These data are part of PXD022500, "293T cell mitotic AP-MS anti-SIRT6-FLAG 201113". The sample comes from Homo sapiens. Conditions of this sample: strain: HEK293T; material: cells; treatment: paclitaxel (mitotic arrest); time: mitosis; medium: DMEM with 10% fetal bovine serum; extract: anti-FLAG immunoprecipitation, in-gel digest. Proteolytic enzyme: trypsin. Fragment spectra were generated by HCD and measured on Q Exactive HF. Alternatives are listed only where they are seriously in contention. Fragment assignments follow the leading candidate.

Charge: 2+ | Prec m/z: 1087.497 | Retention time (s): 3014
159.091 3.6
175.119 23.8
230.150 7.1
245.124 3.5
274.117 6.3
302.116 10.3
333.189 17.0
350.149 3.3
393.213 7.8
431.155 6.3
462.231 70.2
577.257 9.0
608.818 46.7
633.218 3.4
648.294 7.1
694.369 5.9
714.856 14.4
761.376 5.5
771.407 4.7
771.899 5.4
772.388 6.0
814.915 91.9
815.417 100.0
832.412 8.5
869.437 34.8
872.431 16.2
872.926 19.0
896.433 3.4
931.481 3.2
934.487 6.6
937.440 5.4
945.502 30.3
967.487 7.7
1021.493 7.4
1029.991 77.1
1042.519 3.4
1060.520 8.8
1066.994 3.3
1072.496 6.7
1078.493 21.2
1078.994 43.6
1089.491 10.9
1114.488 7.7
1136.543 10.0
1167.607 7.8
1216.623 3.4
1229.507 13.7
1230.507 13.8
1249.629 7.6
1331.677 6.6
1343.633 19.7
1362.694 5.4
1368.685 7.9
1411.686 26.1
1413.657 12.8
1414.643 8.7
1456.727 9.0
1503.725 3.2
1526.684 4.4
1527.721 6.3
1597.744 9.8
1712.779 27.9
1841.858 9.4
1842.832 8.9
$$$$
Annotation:
175.119  y1 +R
333.189  y3 +AS
462.231  y4 +E
577.257  y5 +D
648.294  y6 +A
761.376  y7 +L
832.412  y8 +A
945.502  y9 +L
1060.520  y10 +D
1216.623  y11 +R
608.818  y11++
714.856  y13++ +PD
771.407  y14++ +L
814.915  y15++ +S
872.431  y16++ +D
1029.991  y18++ +WE
302.116  b2 +DW
431.155  b3 +E
633.218  b5 +DS
1114.488  b9
1229.507  b10 +D
1597.744  b14
1712.779  b15 +D
245.124  y2-NH3
1042.519  y10-H2O
1411.686  y13-NH3
274.117  a2
1078.493  prec-H2O++
1078.994  prec-NH3++
159.091  immonium W
815.417  y15++ isotope
872.926  y16++ isotope
1230.507  b10 isotope
Candidate: DWEDSLPDRDLALADEASR
Chance of being right: 90%
Modified residues: none
Formula: C91H140N26O36
Calculated mass: 2172.9924 Da
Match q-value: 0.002
Source protein: NAD-dependent protein deacylase sirtuin-6 (SIRT6, Q8N6T7)
Protein's organism: Homo sapiens
Observed mass: 2172.979 Da
Peptide ends: one end was not made by the enzyme
Order not fixed by the main ion series: P7-D8, A17-S18